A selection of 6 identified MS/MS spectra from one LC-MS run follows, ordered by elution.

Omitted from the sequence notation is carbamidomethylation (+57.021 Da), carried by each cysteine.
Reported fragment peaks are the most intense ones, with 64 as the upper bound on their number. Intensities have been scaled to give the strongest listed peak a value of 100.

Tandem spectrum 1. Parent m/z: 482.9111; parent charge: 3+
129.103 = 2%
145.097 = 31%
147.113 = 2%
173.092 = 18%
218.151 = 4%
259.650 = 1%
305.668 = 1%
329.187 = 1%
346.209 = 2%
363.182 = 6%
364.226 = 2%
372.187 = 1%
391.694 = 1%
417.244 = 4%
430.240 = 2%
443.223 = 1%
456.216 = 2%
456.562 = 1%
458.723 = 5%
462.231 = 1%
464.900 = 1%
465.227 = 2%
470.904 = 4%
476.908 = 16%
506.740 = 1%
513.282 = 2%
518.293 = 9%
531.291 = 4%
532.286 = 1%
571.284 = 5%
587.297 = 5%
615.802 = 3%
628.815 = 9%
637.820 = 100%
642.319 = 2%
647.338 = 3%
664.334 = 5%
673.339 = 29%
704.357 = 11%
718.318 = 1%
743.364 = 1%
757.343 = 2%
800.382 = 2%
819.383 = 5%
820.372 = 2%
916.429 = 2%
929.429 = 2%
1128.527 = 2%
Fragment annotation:
ion	m/z
y1 +K	147.113
y2 +A	218.151
y3 +Q	346.209
y4 +A	417.244
y5 +T	518.293
y5++	259.650
y6 +E	647.338
y7 +G	704.357
y8 +D	819.383
y9 +P	916.429
y9++	458.723
y11++ +RT	587.297
y12++ +T	637.820
y13++ +A	673.339
b2 +TA	173.092
b4 +TR	430.240
b5 +T	531.291
b7 +PD	743.364
b7++	372.187
b8 +G	800.382
b9 +E	929.429
y1-H2O	129.103
y12-H2O++	628.815
y13-H2O++	664.334
b5-H2O	513.282
b6-H2O++	305.668
b7-H2O++	363.182
b8-H2O++	391.694
b9-H2O++	456.216
b10-H2O++	506.740
a2	145.097
parent-H2O+++	476.908
Interpretation: TATRTPDGETAQAK [99%]
Modified residues: none
Elemental formula: C58H99N19O24
Precursor mass error: +0.3 ppm
Backbone bonds with an ion: 13 of 13

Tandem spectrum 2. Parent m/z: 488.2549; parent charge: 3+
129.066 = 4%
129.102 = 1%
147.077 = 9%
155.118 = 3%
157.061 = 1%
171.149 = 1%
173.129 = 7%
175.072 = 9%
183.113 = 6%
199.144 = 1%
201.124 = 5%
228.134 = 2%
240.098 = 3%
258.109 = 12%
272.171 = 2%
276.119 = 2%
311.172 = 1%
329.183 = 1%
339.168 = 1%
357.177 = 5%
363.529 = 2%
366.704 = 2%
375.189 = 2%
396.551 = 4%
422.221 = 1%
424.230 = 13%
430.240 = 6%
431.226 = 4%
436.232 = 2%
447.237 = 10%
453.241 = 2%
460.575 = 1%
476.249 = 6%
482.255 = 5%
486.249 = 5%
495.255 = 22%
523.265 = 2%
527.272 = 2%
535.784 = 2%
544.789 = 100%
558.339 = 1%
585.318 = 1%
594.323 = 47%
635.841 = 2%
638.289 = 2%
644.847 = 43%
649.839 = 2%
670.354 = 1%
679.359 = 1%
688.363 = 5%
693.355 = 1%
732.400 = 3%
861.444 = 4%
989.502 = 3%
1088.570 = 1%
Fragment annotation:
ion	m/z
y2 +PR	272.171
y4 +GT	430.240
y5 +K	558.339
y7 +SS	732.400
y7++	366.704
y8 +E	861.444
y8++	431.226
y9 +Q	989.502
y9++	495.255
y10 +V	1088.570
y10++	544.789
y11++ +V	594.323
y11+++	396.551
y12++ +T	644.847
y13++ +S	688.363
b2 +SS	175.072
b3 +T	276.119
b4 +V	375.189
y8-H2O++	422.221
y9-H2O++	486.249
y10-H2O++	535.784
y11-H2O++	585.318
y12-H2O++	635.841
y13-H2O++	679.359
b2-H2O	157.061
b3-H2O	258.109
b4-H2O	357.177
a2	147.077
parent-H2O+++	482.255
internal-VV-CO	171.149
internal-TV-CO	173.129
internal-TV-H2O	183.113
internal-VV	199.144
internal-TV	201.124
internal-VQ	228.134
Interpretation: SSTVVQESSKGTPR [99%]
Modified residues: none
Elemental formula: C59H103N19O24
Precursor mass error: +0.4 ppm
Backbone bonds with an ion: 10 of 13

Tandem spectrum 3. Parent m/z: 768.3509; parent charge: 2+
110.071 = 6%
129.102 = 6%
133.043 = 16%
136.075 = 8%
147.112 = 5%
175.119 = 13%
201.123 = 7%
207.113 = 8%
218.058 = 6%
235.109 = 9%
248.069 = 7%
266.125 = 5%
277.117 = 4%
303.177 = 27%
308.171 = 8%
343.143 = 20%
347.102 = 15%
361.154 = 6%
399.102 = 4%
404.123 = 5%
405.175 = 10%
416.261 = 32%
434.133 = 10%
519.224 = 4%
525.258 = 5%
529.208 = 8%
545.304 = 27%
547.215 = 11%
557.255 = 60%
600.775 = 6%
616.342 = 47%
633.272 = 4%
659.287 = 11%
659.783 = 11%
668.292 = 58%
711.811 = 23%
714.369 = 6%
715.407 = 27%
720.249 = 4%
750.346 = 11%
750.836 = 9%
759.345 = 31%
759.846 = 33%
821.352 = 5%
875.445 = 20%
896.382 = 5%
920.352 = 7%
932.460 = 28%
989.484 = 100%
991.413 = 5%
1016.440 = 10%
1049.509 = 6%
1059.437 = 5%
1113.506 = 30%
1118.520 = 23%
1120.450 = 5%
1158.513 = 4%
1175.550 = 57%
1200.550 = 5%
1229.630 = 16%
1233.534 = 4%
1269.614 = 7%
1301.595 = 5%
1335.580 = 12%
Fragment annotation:
ion	m/z
y1 +R	175.119
y2 +Q	303.177
y3 +L	416.261
y4 +E	545.304
y5 +A	616.342
y6 +V	715.407
y7 +C	875.445
y8 +G	932.460
y9 +G	989.484
y10 +E	1118.520
y11 +G	1175.550
y12 +C	1335.580
y12++	668.292
y13++ +S	711.811
b2 +LS	201.123
b3 +C	361.154
b5 +GE	547.215
b9	920.352
b10 +A	991.413
b11 +E	1120.450
b12 +L	1233.534
y11-NH3	1158.513
y12-H2O++	659.287
y12-NH3++	659.783
b3-H2O	343.143
b5-H2O	529.208
a5	519.224
parent-H2O++	759.345
parent-NH3++	759.846
internal-CG	218.058
internal-SC	248.069
internal-CGE	347.102
internal-CGEG	404.123
internal-SCGE	434.133
C(cam) immonium	133.043
Interpretation: LSCGEGGCVAELQR [99%]
Modified residues: only the fixed ones
Elemental formula: C60H102N20O23S2
Precursor mass error: +0.3 ppm
Backbone bonds with an ion: 13 of 13

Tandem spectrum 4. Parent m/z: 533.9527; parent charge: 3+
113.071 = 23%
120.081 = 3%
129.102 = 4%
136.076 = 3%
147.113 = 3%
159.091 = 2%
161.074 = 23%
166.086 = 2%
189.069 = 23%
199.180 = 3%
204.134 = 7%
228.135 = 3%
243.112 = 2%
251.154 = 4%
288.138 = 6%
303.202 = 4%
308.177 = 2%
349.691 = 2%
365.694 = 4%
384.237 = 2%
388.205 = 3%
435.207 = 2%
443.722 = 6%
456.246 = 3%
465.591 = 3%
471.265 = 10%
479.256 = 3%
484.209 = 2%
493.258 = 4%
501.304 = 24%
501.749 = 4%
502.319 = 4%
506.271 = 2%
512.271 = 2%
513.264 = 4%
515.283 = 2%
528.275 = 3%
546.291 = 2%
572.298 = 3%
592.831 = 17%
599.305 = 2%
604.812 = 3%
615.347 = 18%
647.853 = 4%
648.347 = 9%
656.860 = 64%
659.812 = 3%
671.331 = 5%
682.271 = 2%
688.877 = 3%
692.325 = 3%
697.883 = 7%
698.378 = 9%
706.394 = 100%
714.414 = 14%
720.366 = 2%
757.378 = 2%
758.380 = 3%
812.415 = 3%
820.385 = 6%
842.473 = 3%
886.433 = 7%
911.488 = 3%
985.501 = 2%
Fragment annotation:
ion	m/z
y1 +K	147.113
y2 +G	204.134
y3 +V	303.202
y5 +PT	501.304
y5++	251.154
y6 +N	615.347
y6++	308.177
y7 +V	714.414
y8 +Q	842.473
y10++ +RW	592.831
y11++ +Q	656.860
y12++ +V	706.394
y12+++	471.265
b2 +GM	189.069
b3 +V	288.138
b5 +QR	572.298
b6 +W	758.380
b7 +Q	886.433
b7++	443.722
b8 +V	985.501
b8++	493.258
y1-H2O	129.102
y9-NH3++	506.271
y11-H2O++	647.853
y11-NH3++	648.347
y12-NH3++	697.883
b7-NH3++	435.207
a2	161.074
parent-NH3+++	528.275
internal-VQ	228.135
internal-VQR	384.237
internal-QRWQ	599.305
W immonium	159.091
y12-NH3++ isotope	698.378
Interpretation: GMVQRWQVNPTVGK [99%]
Modified residues: none
Elemental formula: C70H114N22O19S
Precursor mass error: +0.7 ppm
Backbone bonds with an ion: 11 of 13

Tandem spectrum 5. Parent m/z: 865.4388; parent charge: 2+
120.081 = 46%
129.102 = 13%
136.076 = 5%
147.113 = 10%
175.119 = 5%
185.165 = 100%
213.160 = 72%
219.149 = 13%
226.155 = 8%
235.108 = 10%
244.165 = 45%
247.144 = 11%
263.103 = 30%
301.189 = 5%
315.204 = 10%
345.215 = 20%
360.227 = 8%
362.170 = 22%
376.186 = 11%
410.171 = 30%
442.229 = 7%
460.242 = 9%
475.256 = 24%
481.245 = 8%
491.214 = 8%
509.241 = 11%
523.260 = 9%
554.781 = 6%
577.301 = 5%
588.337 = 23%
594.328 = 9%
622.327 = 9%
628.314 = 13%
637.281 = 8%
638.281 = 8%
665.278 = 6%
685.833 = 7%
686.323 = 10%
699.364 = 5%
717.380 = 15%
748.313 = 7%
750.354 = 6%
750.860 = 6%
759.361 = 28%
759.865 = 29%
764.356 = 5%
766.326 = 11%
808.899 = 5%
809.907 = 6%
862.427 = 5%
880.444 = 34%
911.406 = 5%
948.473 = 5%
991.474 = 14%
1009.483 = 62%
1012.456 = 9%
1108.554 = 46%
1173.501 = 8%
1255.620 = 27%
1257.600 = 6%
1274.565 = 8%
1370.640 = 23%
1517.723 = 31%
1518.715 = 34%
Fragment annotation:
ion	m/z
y1 +K	147.113
y2 +P	244.165
y3 +T	345.215
y4 +D	460.242
y5 +K	588.337
y6 +E	717.380
y7 +Y	880.444
y8 +E	1009.483
y9 +V	1108.554
y9++	554.781
y10 +F	1255.620
y10++	628.314
y11 +D	1370.640
y11++	685.833
y12 +F	1517.723
y12++	759.361
y13++ +V	808.899
b2 +LV	213.160
b3 +F	360.227
b4 +D	475.256
b5 +F	622.327
y1-H2O	129.102
y2-H2O	226.155
y4-H2O	442.229
y6-H2O	699.364
y7-H2O	862.427
y8-H2O	991.474
y12-H2O++	750.354
a2	185.165
a5	594.328
internal-VF-CO	219.149
internal-FD-CO	235.108
internal-VF	247.144
internal-FD	263.103
internal-VFD	362.170
internal-FVE	376.186
internal-FDF	410.171
internal-DFVE	491.214
internal-VFDF	509.241
F immonium	120.081
Y immonium	136.076
y12-H2O++ isotope	750.860
y12++ isotope	759.865
y12 isotope	1518.715
Interpretation: LVFDFVEYEKDTPK [99%]
Modified residues: none
Elemental formula: C82H120N16O25
Precursor mass error: +1.2 ppm
Backbone bonds with an ion: 13 of 13

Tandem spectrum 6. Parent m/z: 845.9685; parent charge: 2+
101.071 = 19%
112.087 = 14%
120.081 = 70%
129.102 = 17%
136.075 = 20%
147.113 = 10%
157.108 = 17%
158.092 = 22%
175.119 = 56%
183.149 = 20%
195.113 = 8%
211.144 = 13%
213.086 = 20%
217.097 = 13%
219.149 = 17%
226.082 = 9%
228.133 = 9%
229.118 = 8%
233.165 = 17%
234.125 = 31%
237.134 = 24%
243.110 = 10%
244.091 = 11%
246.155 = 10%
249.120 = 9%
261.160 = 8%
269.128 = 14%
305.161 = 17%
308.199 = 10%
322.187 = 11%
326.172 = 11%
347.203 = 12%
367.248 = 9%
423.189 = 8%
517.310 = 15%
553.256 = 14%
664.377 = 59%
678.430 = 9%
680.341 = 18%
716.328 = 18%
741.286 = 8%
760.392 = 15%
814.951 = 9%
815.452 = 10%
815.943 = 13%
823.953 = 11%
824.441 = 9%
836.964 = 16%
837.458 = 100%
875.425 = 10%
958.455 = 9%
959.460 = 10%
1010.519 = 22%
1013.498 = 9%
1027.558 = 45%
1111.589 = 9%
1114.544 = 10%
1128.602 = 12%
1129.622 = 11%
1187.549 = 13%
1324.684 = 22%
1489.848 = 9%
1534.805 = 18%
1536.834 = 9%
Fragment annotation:
ion	m/z
y1 +R	175.119
y2 +F	322.187
y5 +TLQ	664.377
y8 +FSD	1013.498
y9 +T	1114.544
y11 +PL	1324.684
y13 +PL	1534.805
b3 +RPL	367.248
b6 +PLT	678.430
b9 +FSD	1027.558
b10 +T	1128.602
y1-H2O	157.108
y1-NH3	158.092
y2-NH3	305.161
b2-NH3	237.134
b9-NH3	1010.519
b10-NH3	1111.589
parent-H2O++	836.964
parent-NH3++	837.458
internal-PL-CO	183.149
internal-PL	211.144
Q immonium	101.071
R-NH3 immonium	112.087
F immonium	120.081
Interpretation: RPLPLTFSDTLQFR [99%]
Modified residues: none
Elemental formula: C78H123N21O21
Precursor mass error: +1.3 ppm
Backbone bonds with an ion: 8 of 13

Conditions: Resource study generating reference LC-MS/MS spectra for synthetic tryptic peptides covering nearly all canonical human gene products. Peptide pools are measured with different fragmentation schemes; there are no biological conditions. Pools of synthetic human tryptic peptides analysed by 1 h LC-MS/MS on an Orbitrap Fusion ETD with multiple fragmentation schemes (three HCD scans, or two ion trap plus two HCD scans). Sample conditions: run type: standard. Fragmentation: HCD. Material: synthetic peptides.